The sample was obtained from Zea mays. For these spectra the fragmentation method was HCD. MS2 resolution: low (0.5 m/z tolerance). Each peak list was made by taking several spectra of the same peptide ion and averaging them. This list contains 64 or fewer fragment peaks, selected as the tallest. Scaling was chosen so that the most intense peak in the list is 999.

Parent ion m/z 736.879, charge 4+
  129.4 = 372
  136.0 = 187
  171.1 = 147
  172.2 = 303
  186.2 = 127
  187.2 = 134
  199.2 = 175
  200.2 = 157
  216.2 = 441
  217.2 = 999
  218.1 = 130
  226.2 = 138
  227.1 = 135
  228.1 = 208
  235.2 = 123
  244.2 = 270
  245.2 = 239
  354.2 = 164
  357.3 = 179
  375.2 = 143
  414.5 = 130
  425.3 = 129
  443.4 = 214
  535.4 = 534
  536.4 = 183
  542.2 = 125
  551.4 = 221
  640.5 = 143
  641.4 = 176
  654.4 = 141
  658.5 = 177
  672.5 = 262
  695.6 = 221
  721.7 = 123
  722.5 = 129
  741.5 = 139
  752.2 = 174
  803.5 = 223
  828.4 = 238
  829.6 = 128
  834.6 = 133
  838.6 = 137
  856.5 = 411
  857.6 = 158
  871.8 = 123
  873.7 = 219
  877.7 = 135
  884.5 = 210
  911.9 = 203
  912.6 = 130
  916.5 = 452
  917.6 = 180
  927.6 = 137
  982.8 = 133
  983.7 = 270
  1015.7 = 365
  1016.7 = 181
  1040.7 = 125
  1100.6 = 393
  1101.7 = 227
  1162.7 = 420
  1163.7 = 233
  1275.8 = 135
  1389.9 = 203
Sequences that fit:
  MISKPTPETDVNEINLFVLMHPAGKY: confident, 99%
PTMs: none
Calculated monoisotopic mass: 2943.4874 Da
Cleavages seen: 13 of 25
Order taken from the database: M1-T6, P7-E8, T9-D10, N12-E13, P22-Y26
Fragment ions: 136.0 is Y immonium, 217.2 is a(2), 443.4 is b(4)-NH3, 535.4 is y(5), 536.4 is y(5) isotope, 640.5 is b(6)-H2O, 641.4 is b(6)-NH3, 654.4 is y(6)-H2O or y(17)+++, 658.5 is b(6), 672.5 is y(6), 695.6 is y(12)++, 752.2 is y(13)++, 803.5 is y(7), 856.5 is a(8), 873.7 is y(15)++, 884.5 is b(8), 916.5 is y(8), 917.6 is y(8) isotope, 1015.7 is y(9), 1016.7 is y(9) isotope, 1100.6 is b(10), 1101.7 is b(10) isotope, 1162.7 is y(10), 1163.7 is y(10) isotope, 1275.8 is y(11), 1389.9 is y(12)